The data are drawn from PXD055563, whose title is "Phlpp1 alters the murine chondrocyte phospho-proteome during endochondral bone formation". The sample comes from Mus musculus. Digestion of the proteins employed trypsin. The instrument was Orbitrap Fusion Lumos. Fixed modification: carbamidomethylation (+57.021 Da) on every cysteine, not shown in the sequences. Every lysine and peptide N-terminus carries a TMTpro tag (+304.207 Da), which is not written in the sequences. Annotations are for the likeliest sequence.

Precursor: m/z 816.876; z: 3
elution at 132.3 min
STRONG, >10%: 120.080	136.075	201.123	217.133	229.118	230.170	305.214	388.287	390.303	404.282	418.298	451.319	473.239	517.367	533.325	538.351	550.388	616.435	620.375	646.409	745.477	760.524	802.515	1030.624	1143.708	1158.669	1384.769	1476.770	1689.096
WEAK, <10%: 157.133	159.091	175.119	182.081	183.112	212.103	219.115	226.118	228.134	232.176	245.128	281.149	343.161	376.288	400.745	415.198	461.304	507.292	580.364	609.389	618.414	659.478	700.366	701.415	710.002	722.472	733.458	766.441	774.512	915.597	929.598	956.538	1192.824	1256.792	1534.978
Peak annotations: 159.091 imm. W, 305.214 tag ion, 390.303 a1, 415.198 int WLD, 418.298 b1, 451.319 y1, 517.367 b2, 550.388 y2, 616.435 b3, 659.478 int LLK, 710.002 y7 2+, 760.524 y4, 802.515 b4, 915.597 b5, 1030.624 b6, 1143.708 b7, 1192.824 y5, 1256.792 b8, 1689.096 b9
Ranked matches:
1) IVVWLDLLKPIVK (99%)
Modified residues: only the fixed ones
Elemental formula: C101[13C]21H205N19[15N]6O25
Bond coverage: 11 of 12
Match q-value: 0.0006
Taxon: Mus musculus